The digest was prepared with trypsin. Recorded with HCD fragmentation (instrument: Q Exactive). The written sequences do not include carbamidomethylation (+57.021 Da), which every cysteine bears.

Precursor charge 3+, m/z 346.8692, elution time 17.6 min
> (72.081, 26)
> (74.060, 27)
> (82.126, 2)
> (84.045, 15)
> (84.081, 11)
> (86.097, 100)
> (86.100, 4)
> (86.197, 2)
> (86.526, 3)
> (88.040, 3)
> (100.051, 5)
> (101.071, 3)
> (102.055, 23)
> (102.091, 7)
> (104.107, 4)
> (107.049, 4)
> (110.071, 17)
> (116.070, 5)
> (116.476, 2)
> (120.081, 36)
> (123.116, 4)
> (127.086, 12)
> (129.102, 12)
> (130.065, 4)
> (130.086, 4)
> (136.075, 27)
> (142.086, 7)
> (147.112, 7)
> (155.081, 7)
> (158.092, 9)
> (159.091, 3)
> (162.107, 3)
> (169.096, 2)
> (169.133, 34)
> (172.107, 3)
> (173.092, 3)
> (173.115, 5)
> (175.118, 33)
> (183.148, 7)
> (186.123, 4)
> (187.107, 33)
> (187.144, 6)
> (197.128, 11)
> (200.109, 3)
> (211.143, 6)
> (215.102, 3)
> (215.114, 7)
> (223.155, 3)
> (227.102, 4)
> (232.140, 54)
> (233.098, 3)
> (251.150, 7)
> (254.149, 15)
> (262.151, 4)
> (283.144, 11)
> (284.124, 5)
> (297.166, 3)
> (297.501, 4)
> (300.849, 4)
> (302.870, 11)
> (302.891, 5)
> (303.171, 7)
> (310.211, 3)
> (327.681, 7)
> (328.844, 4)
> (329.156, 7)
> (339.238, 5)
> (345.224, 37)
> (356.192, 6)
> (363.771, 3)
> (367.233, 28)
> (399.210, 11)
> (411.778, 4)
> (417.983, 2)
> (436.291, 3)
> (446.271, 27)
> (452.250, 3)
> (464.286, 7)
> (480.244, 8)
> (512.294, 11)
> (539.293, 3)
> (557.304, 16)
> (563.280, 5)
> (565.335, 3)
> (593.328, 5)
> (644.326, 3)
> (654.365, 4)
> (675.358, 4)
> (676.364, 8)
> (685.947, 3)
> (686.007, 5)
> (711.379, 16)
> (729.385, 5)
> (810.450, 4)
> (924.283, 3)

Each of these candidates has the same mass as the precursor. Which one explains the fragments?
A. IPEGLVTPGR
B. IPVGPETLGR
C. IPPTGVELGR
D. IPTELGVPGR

IPVGPETLGR, option B. b and y ions matched in the spectrum: 3 for A, 11 for B, 6 for C and 3 for D.

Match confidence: 0.99
Marked peaks: 72.081 = immonium V; 74.060 = immonium T; 84.045 = immonium E-H2O; 86.097 = immonium L/I; 102.055 = immonium E; 127.086 = internal-GP-CO; 155.081 = internal-GP; 158.092 = y1-NH3; 169.133 = internal-PV-CO; 173.115 = y3++; 175.118 = y1; 183.148 = a2; 197.128 = internal-PV; 211.143 = b2; 215.114 = y2-NH3; 227.102 = internal-PE; 232.140 = y2; 254.149 = internal-PVG; 284.124 = internal-GPE; 310.211 = b3; 327.681 = y6-H2O++; 339.238 = a4; 345.224 = y3; 356.192 = y7-H2O++; 367.233 = b4; 436.291 = a5; 446.271 = y4; 464.286 = b5; 480.244 = internal-PVGPE; 557.304 = y5-H2O; 565.335 = a6; 593.328 = b6; 676.364 = b7-H2O; 711.379 = y7-H2O; 729.385 = y7; 810.450 = y8-H2O